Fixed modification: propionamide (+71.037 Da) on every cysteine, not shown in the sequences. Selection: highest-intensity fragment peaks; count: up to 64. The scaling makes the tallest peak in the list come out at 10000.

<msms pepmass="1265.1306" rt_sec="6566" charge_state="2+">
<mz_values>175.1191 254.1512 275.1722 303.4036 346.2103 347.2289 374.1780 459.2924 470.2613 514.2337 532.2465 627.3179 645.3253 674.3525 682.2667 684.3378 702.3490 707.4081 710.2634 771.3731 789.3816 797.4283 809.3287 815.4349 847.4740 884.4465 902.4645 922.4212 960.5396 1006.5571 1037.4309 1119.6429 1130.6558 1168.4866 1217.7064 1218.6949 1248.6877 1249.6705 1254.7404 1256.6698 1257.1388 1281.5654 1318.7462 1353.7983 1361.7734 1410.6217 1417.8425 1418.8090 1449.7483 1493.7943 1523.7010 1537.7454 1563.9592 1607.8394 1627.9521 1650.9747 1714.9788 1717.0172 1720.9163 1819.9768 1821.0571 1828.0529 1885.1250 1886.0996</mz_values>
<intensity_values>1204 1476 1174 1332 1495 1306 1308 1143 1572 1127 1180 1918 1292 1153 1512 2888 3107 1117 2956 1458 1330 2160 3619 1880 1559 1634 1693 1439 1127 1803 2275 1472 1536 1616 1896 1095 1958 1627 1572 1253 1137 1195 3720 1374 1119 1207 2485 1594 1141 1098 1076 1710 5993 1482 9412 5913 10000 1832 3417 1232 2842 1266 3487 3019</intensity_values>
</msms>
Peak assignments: y3 347.2289, internal-MIE 374.1780, a5 682.2667, y6 707.4081, b5 710.2634, b6 809.3287, b7 922.4212, y9 1006.5571, b8 1037.4309, y10 1119.6429, b9 1168.4866, y11 1248.6877, b10 1281.5654, y12 1361.7734, b11 1410.6217, b12 1523.7010, y14 1607.8394, y15 1720.9163, y16 1819.9768
Potential peptides:
- MYDYHVLDMIELGIENFVSLK [high]
Modifications: none | Precursor mass error: +5.3 ppm | Bonds covered: 10 of 20 | Source protein: Ribosome production factor 2 homolog (RPF2, Q9H7B2) | Species: Homo sapiens | Measured neutral mass: 2528.247 Da | Stretches of unproven order: M1-H5, G13-E15, N16-V18, S19-K21

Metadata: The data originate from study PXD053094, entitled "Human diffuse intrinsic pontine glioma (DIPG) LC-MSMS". The origin of the sample is Homo sapiens. The sample: material: anti-Flag immunoprecipitate from whole-cell lysate; extract: Flag affinity pull-down, SDS-PAGE gel bands. Digestion protease: trypsin. Note that the data were acquired on Q Exactive HF with HCD fragmentation.